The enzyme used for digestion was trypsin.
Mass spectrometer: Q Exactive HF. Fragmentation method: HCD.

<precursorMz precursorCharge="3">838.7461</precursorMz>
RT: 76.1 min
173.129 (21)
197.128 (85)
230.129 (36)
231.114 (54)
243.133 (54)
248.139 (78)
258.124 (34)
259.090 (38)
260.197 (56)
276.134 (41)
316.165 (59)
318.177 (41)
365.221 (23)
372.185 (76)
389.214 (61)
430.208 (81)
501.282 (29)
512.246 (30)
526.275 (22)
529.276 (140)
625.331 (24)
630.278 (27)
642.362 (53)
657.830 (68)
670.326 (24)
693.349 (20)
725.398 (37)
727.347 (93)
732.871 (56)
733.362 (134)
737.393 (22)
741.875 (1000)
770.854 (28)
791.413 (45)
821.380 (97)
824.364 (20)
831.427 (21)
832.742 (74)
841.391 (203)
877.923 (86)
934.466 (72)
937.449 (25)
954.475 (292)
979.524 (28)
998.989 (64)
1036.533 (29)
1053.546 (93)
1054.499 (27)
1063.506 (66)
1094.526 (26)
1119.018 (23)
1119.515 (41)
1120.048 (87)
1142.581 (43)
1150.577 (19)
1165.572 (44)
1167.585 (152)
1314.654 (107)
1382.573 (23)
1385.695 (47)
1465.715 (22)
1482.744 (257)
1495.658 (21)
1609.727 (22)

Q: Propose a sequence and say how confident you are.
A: QFLEELLTTQC(cam)DRFSQEEIK
Estimated probability: 99%

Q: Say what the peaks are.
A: {"a2": 248.139, "b2-H2O": 258.124, "y2": 260.197, "b2": 276.134, "b3-NH3": 372.185, "b3": 389.214, "b5-NH3": 630.278, "y6": 733.362, "y12²⁺": 770.854, "y13²⁺": 821.380, "prec-H2O³⁺": 832.742, "y14²⁺": 877.923, "y15²⁺": 934.466, "b16²⁺": 998.989, "y8": 1036.533, "b17-H2O²⁺": 1054.499, "b17²⁺": 1063.506, "b18-H2O²⁺": 1119.018, "b18-NH3²⁺": 1119.515, "y18²⁺": 1120.048}

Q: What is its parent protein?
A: Myosin regulatory light chain 11 (Myl11, P97457), residues 118 to 137; number of other genes with the same peptide: 1.

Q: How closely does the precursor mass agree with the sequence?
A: Computed m/z 838.7442, giving +2.3 ppm error.

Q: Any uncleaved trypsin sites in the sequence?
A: Cleavage was missed after R13, for a total of 1.